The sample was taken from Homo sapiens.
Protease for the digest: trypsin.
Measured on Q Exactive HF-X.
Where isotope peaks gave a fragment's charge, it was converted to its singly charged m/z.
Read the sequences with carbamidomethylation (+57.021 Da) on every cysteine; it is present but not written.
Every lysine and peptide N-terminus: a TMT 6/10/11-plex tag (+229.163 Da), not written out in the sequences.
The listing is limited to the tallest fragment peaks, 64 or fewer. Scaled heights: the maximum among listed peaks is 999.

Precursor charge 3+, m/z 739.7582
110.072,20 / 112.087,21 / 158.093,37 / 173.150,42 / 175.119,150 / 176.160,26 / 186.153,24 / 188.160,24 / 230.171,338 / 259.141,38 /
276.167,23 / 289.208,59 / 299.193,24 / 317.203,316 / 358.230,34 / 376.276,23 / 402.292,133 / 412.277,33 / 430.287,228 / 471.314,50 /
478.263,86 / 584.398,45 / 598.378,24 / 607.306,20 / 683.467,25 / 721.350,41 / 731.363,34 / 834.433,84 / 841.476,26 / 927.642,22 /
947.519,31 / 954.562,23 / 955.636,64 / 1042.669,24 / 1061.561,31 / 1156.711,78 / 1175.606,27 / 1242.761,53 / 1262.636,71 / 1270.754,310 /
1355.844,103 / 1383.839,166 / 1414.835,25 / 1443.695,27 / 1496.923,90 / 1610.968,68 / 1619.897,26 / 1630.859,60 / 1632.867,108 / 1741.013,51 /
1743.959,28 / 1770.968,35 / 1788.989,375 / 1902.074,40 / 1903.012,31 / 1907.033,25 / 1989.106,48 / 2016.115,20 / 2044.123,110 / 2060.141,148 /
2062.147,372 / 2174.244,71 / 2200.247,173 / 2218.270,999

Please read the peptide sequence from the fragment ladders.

For the precursor at m/z 739.7582 in charge state 3+, the neutral mass is 2216.253 Da.

y series, C-terminal residue first, counted from water plus a proton (19.018):
y1 175.119: +156.101 = R
y2 276.167: +101.048 = T
y4 478.263: +202.096 = a gap that fits A + M, or T + T (order open)
y5 607.306: +129.043 = E
y6 721.350: +114.044 = N
y7 834.433: +113.083 = L/I
y8 947.519: +113.086 = L/I
y9 1061.561: +114.042 = N
y10 1175.606: +114.045 = N
y11 1262.636: +87.030 = S
y12 1619.897: +357.261 = K(+229.16)
Subtract the last y ion from the whole peptide (MH+): 597.36 = a stretch of undetermined residues

b series, read from the N-terminus, beginning at a proton (1.007):
b1 317.203: +316.196 = S with the terminal +229.16
b2 430.287: +113.084 = L/I
b4 598.378: +168.091 = a gap that fits A + P (order open)
b5 955.636: +357.258 = K(+229.16)
b6 1042.669: +87.033 = S
b7 1156.711: +114.042 = N
b8 1270.754: +114.043 = N
b9 1383.839: +113.085 = L/I
b10 1496.923: +113.084 = L/I
b11 1610.968: +114.045 = N

So far the sequence reads SL[168.091]KSNNLLNE[202.096]TR, with masses in place of the unread parts. Read L as L or I.

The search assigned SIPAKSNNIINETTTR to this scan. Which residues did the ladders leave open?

168.091 = PA (calculated 168.090)
202.096 = TT (calculated 202.095)
Peptide mass: 2216.253 Da (calculated).

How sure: firm
Fragment assignments: 112.087 R-NH3 immonium | 158.093 y1-NH3 | 175.119 y1 | 230.171 tag ion | 259.141 y2-NH3 | 276.167 y2 | 289.208 a1 | 317.203 b1 | 402.292 a2 | 412.277 b2-H2O | 430.287 b2 | 478.263 y4 | 598.378 b4 | 607.306 y5 | 721.350 y6 | 834.433 y7 | 841.476 internal-PAKSNN | 927.642 a5 | 947.519 y8 | 955.636 b5 | 1042.669 b6 | 1061.561 y9 | 1156.711 b7 | 1175.606 y10 | 1242.761 a8 | 1262.636 y11 | 1270.754 b8 | 1355.844 a9 | 1383.839 b9 | 1496.923 b10 | 1610.968 b11 | 1619.897 y12 | 1770.968 y14-NH3